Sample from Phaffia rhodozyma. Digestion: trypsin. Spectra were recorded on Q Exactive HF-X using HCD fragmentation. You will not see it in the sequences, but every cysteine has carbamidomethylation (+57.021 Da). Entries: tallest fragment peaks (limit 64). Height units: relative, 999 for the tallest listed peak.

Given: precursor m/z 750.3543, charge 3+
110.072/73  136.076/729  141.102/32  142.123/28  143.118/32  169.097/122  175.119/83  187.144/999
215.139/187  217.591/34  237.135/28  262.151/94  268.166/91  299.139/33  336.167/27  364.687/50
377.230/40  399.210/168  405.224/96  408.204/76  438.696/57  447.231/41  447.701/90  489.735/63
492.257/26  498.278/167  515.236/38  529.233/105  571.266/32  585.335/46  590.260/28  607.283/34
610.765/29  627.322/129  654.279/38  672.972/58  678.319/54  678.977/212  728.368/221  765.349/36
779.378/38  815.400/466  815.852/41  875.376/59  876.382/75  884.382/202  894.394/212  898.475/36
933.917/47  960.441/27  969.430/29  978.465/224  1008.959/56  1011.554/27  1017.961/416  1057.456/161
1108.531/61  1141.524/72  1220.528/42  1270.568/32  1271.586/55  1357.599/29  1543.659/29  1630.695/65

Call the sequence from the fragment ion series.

Precursor record: m/z 750.3543 | charge 3+ | neutral mass 2248.041 Da.

Take water plus a proton (19.018) as the start and read the y series from the C-terminus:
y1 175.119: +156.101 = R
y2 262.151: +87.032 = S
y3 399.210: +137.059 = H
y4 498.278: +99.068 = V
y5 627.322: +129.044 = E
y6 728.368: +101.046 = T
y7 815.400: +87.032 = S
y8 978.465: +163.065 = Y
y9 1141.524: +163.059 = Y
y10 1270.568: +129.044 = E
y11 1357.599: +87.031 = S
y 1543.659: +186.060 = a gap (could be W, or A + D, or E + G, in either order)
y 1630.695: +87.036 = S
Whole peptide (MH+) minus the last y ion: 618.35 = an unresolved gap

b series | from N-terminus | start H+ (1.007):
b2 215.139: +214.132 = a gap (could be L/I + T, in either order)
b 1108.531: +893.392 = an unresolved gap
b 1271.586: +163.055 = Y

b 215.139 plus y 1630.695 differs from the neutral mass plus two protons by 404.22 = an unresolved gap

These steps get as far as (214.132 Da)(404.22 Da)S(186.060 Da)SEYYSTEVHSR, leaving the gaps open.

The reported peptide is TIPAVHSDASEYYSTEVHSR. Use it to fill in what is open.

The gap of 214.132 is TI, calculated 214.132.
The gap of 404.22 is PAVH, calculated 404.217.
The gap of 186.060 is DA, calculated 186.064.
Peptide mass: 2248.040 Da (calculated).

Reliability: confident, 99%
Peak identities: 175.12 y1, 262.15 y2, 399.21 y3, 498.28 y4, 627.32 y5, 728.37 y6, 364.69 y6²⁺, 815.40 y7, 408.20 y7²⁺, 978.47 y8, 489.74 y8²⁺, 1141.52 y9, 571.27 y9²⁺, 1270.57 y10, 1357.60 y11, 1543.66 y13, 1630.70 y14, 815.85 y14²⁺, 884.38 y15²⁺, 933.92 y16²⁺, 969.43 y17²⁺, 1017.96 y18²⁺, 678.98 y18³⁺, 215.14 b2, 1108.53 b11, 1271.59 b12, 875.38 y15-H2O²⁺, 1008.96 y18-H2O²⁺, 187.14 a2, 141.10 int PA-CO, 169.10 int PA, 237.14 int VH, 268.17 int PAV, 405.22 int PAVH, 492.26 int PAVHS, 607.28 int PAVHSD, 110.07 imm. H, 136.08 imm. Y